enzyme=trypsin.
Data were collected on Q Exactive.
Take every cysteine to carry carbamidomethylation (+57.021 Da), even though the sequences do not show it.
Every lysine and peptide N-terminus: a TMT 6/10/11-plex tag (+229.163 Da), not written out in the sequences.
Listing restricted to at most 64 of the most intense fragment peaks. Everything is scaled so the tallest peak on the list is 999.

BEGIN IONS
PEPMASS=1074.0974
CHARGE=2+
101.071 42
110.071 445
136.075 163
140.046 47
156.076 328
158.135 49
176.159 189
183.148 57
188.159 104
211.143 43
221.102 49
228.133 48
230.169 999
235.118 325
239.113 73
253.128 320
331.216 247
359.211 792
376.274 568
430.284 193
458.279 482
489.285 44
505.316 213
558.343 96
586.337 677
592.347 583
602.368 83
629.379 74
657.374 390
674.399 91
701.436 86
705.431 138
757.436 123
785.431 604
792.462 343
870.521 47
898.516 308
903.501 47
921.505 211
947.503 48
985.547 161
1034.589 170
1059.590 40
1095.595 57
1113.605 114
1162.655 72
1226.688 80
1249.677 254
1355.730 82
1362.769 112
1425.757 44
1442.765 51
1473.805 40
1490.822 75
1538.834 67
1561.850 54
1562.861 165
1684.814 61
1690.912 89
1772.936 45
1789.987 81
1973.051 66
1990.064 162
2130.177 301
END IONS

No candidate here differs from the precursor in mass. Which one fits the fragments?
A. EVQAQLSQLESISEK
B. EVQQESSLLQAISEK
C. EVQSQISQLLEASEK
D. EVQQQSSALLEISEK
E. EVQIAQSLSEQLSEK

Option: A; peptide: EVQAQLSQLESISEK. How many b and y ions match? 23 for A, 9 for B, 7 for C, 9 for D and 13 for E.

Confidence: 99%
Peak assignments:
whole tag 230.169
b1+ 359.211
b3+ 586.337
b5+ 785.431
y3+ 592.347
y1+ 376.274
b2+ 458.279
b4+ 657.374
y5+ 792.462
b6+ 898.516
y9+ 1249.677
a1+ 331.216
y2+ 505.316
y6+ 921.505
a2+ 430.284
y7+ 1034.589
b7+ 985.547
y4+ 705.431
a5+ 757.436
b8+ 1113.605
y10+ 1362.769
a3+ 558.343
b10+ 1355.730
b9+ 1226.688
y11+ 1490.822
a4+ 629.379
y8+ 1162.655
b8-H2O+ 1095.595
y12+ 1561.850
b11+ 1442.765
internal VQ 228.133
y6-H2O+ 903.501
a6+ 870.521
imm. Q 101.071
y11-NH3+ 1473.805